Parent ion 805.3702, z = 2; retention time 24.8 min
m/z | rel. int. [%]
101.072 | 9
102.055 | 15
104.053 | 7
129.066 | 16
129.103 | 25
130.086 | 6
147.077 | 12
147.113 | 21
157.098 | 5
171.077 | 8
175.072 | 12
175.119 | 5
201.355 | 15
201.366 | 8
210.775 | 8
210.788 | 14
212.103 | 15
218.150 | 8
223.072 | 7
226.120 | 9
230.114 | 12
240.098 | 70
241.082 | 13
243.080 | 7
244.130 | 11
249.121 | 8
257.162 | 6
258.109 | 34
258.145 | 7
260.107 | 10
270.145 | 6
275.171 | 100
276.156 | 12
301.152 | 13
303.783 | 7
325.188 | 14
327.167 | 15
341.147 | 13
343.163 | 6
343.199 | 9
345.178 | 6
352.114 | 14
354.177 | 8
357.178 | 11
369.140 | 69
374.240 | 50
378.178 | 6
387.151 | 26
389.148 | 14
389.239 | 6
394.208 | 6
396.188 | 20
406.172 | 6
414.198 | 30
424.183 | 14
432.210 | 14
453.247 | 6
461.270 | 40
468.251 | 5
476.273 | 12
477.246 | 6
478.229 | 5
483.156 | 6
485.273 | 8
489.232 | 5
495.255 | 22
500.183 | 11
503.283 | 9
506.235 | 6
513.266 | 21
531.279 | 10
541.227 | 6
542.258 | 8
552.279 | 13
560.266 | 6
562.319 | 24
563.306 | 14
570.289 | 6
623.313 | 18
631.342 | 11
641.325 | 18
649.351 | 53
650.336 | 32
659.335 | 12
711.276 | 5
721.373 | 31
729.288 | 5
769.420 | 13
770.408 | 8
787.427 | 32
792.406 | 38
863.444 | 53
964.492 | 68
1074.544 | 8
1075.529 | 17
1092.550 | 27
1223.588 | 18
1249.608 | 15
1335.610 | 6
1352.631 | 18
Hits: {"EQEMQTAAASSSLEK": "99%"}
PTMs: none | Calculated mass: 1608.7301 Da | Precursor mass error: -2.7 ppm | Share of listed intensity explained: 44% | Bonds covered: 13 of 14 | Protein: Actin, cytoplasmic-like (LOC116301916, A0A6P8IJM9) | Residues: 225-239 | Neutral mass: 1608.726 Da | Termini: one end was not made by the enzyme | Order taken from the database: E1-Q2
Identified fragments: b(2)-H2O (240.098) | b(3)-H2O (369.140) | y(10) (964.492) | y(9) (863.444) | y(8) (792.406) | b(2) (258.109) | y(6) (650.336) | y(7) (721.373) | y(11) (1092.550) | b(3) (387.151) | y(1)-H2O (129.103) | y(1) (147.113) | y(13) (1352.631) | y(12) (1223.588) | y(11)-NH3 (1075.529) | a(1) (102.055) | y(5) (563.306) | QEM internal (389.148) | b(2)-NH3 (241.082) | QTA internal (301.152) | y(4) (476.273) | y(2) (276.156) | a(2) (230.114) | TAA internal (244.130) | b(4)-H2O (500.183) | TAA-H2O internal (226.120) | imm(Q) (101.072) | y(11)-H2O (1074.544) | imm(M) (104.053) | y(2)-H2O (258.145) | y(3) (389.239) | y(1)-NH3 (130.086) | y(13)-NH3 (1335.610) | b(6)-H2O (729.288)

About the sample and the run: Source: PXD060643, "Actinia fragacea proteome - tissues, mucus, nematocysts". The specimen is from Actinia fragacea. Experimental condition: extract: SDT buffer protein extract, trypsin digest. The sample was digested using trypsin. The instrument was Q Exactive HF, and the fragmentation method was HCD.